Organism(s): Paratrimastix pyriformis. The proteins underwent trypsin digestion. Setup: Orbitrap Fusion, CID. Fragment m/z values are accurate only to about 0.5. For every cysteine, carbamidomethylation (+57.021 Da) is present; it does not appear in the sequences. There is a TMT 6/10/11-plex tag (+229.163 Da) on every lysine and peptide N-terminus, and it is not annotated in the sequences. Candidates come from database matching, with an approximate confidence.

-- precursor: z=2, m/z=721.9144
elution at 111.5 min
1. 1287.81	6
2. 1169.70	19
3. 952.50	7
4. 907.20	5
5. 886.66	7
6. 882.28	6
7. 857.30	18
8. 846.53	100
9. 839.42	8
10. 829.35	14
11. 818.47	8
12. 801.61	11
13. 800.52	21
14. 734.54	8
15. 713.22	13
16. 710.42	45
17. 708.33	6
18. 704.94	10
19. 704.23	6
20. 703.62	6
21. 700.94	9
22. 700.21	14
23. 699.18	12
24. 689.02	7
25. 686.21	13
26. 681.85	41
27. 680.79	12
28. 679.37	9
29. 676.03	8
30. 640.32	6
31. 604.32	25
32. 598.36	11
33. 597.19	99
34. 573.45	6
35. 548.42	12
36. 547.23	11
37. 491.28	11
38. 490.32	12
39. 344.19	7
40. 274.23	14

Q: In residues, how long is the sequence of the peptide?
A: Its length is 10 residues.

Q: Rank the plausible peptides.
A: NFLIEPPEVR
Probability correct: 0.99

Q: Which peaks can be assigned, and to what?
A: {"y2": 274.23, "b1": 344.19, "b2": 491.28, "y5": 597.19, "y5 13C": 598.36, "b3": 604.32, "y6-H2O": 708.33, "parent-H2O(2+)": 713.22, "a5": 818.47, "y7": 839.42, "b5": 846.53, "y8": 952.50, "b8": 1169.70}

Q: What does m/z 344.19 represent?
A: The signal at m/z 344.19 corresponds to b1, namely the first residue (N), charge 1+.